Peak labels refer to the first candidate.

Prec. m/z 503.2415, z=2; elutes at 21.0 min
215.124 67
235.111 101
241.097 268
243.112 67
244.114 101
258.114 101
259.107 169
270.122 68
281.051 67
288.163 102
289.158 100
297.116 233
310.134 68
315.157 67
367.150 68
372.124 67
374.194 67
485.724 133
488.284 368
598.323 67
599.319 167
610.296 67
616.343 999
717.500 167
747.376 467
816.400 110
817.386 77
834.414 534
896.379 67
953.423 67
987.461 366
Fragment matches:
y(4) 488.284
y(5) 616.343
y(6) 747.376
y(6)²⁺ 374.194
y(7) 834.414
b(3) 259.107
y(5)-NH3 599.319
y(7)-H2O 816.400
y(7)-NH3 817.386
b(3)-H2O 241.097
Rank 1: GNSMQEALR (confidence 0.99)
PTMs: none
Molecular formula: C39H68N14O15S
Mass error: -2.5 ppm
Intensity explained: 59%
Bonds covered: 4 of 8
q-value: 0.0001
Protein: Ketohexokinase (Khk, P97328)
Position in protein: 271-279
Observed mass: 1004.468 Da
Order taken from the database: G1-N2, E6-R9

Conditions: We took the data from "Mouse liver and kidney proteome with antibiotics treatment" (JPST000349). Sampled organism(s): Mus musculus. Recorded for this sample: material: liver. Proteolysis: trypsin. The instrument in this experiment was TripleTOF 5600.